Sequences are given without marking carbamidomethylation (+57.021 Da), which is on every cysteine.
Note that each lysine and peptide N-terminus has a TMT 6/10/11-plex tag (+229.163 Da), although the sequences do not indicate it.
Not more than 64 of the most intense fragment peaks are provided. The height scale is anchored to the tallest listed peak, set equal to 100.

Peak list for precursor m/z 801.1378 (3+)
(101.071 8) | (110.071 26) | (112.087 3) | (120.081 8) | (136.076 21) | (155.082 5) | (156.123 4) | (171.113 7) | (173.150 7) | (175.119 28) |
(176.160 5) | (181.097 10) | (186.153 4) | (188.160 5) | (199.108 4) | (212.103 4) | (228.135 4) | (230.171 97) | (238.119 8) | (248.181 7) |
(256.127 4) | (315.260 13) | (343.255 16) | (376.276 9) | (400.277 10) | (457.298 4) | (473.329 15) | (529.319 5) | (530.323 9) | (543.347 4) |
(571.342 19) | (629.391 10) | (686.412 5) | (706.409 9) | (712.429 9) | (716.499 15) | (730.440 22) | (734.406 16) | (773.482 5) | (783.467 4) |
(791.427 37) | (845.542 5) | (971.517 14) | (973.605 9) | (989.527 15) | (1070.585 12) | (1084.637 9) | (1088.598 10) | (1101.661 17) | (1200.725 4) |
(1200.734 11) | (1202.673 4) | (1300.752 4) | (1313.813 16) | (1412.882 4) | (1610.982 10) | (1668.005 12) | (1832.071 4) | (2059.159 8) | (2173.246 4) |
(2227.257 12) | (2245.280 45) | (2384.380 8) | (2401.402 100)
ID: LGGNYGPTVLVQQEALKR 99%
Modified residues: only the fixed ones
Molecular formula: C102[13C]8H183N27[15N]2O30
Error: +0.9 ppm
Share of listed intensity explained: 69%
Species: Homo sapiens
Neutral mass: 2400.392 Da
Order taken from the database: P7-T8, A15-K17
Matched peaks: Imm-Q at 101.071, Imm-R-NH3 at 112.087, Imm-Y at 136.076, internal GP at 155.082, internal PT-CO at 171.113, y1 at 175.119, internal PT-H2O at 181.097, internal PT at 199.108, internal VQ at 228.135, cleaved tag at 230.171, a1 at 315.260, b1 at 343.255, b2 at 400.277, b3 at 457.298, a4 at 543.347, b4 at 571.342, a5 at 706.409, y4 at 716.499, b5 at 734.406, b6 at 791.427, y5 at 845.542, b8-H2O at 971.517, y6 at 973.605, b8 at 989.527, b9-H2O at 1070.585, y7-NH3 at 1084.637, b9 at 1088.598, y7 at 1101.661, y8 at 1200.725, b11 at 1300.752, y9 at 1313.813, y10 at 1412.882, y12 at 1610.982, y13 at 1668.005, y17 at 2059.159, precursor at 2401.402

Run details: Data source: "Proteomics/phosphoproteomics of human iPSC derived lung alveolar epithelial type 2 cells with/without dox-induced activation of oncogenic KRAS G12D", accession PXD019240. The sample was prepared from Homo sapiens. Experimental condition: strain: iPSC line with NKX2-1 GFP and SFTPC tdTomato reporters; material: iPSC-derived alveolar epithelial type 2 cells; genotype: doxycycline-inducible KRAS G12D in AAVS1; extract: whole proteome; tmt mix: doxycycline vs vehicle. The digest was prepared with trypsin. Measurements were performed with Q Exactive HF-X as the instrument. The software merged each recognised isotope cluster into one peak at charge 1.